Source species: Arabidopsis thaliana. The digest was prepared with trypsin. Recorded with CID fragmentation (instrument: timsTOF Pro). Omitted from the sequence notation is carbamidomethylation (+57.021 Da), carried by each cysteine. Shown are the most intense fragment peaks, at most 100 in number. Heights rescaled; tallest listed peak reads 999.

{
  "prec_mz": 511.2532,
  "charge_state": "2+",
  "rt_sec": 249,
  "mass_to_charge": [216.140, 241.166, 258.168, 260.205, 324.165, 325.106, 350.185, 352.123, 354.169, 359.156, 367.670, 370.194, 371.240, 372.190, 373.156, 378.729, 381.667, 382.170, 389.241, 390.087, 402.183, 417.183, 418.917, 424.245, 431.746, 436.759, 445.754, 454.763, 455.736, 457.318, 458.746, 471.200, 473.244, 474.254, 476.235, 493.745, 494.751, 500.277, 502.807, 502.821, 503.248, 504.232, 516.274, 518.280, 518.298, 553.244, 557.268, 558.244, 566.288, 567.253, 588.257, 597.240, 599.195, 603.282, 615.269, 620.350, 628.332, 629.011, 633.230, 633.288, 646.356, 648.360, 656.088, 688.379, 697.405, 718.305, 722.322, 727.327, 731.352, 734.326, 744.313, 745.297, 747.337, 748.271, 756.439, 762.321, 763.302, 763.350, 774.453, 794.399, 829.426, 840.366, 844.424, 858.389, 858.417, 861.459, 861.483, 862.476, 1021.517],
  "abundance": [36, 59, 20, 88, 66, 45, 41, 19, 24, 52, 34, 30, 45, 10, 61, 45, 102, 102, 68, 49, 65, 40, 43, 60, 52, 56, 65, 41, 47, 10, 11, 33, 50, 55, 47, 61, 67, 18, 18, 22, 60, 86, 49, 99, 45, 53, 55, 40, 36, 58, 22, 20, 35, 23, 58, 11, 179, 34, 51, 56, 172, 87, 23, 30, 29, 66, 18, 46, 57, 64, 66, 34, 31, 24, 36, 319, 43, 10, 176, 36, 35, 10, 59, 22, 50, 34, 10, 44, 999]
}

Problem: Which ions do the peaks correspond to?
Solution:
389.241,y3 +ELK
518.280,y4 +E
861.459,y7 +SKQ
504.232,b4
762.321,b6 +EE
500.277,y4-H2O
628.332,y5-H2O
756.439,y6-H2O
844.424,y7-NH3
744.313,b6-H2O
745.297,b6-NH3

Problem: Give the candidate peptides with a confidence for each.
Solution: CSKQEELK
Confidence: very likely, 95%